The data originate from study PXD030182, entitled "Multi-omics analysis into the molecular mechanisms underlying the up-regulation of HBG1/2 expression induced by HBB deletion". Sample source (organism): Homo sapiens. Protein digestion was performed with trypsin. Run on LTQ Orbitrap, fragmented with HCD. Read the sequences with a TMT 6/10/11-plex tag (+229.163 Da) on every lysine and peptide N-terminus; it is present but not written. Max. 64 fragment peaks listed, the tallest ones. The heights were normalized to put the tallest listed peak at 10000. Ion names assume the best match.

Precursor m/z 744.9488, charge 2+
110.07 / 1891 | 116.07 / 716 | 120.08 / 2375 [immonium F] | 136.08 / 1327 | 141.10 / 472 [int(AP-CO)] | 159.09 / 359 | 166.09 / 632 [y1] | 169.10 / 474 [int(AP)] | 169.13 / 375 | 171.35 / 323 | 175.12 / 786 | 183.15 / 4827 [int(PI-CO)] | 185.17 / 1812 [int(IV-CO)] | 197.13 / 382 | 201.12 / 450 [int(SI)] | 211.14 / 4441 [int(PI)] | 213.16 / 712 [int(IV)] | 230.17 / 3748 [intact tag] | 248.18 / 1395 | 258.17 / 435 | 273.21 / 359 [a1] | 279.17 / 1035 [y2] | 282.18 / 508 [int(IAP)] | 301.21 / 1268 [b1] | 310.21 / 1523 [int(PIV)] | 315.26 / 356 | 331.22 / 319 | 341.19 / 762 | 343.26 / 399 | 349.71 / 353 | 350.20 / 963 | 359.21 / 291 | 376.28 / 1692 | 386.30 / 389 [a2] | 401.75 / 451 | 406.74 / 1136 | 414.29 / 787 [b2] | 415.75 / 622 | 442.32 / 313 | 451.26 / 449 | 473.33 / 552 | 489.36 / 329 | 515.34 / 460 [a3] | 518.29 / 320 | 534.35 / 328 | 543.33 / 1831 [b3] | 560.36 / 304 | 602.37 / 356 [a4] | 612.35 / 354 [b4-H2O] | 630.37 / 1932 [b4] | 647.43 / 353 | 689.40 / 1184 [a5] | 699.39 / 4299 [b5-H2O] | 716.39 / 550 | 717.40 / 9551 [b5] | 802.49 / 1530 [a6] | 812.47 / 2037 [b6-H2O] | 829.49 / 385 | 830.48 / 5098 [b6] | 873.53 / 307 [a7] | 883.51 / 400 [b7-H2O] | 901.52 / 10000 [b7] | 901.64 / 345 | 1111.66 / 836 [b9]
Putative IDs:
1. ALESSIAPIVIF 99%
PTMs: only the fixed ones
Explained intensity: 77%
Organism: Homo sapiens
Residues whose order the peaks leave open: P8-I9